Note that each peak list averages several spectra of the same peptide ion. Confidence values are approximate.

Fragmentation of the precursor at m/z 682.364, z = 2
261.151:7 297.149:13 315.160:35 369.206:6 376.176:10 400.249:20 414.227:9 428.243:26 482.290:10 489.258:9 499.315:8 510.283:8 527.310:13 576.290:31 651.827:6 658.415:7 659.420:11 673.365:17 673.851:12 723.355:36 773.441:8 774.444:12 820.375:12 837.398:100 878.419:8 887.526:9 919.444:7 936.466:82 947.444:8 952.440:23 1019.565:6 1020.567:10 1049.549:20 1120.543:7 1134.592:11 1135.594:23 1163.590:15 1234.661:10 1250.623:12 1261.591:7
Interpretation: LSNLVNFSLDNK
Reliability: 0.99
Modifications: none
Monoisotopic mass: 1362.7143 Da
Protein match: Eukaryotic translation initiation factor 3 subunit A (TIF3A1, Q9XHR2)
Protein positions: 352-363
Order taken from the database: N11-K12
Marked peaks:
y2: 261.151
y3: 376.176
y4: 489.258
y5: 576.290
y6: 723.355
y7: 837.398
y8: 936.466
y9: 1049.549
y10: 1163.590
y11: 1250.623
b3: 315.160
b4: 428.243
b5: 527.310
y7-NH3: 820.375
y8-NH3: 919.444
b3-H2O: 297.149
b5-NH3: 510.283
a4: 400.249
a5: 499.315
int SNLV: 414.227

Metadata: Sample source (organism): Zea mays. Peptide fragmentation: CID.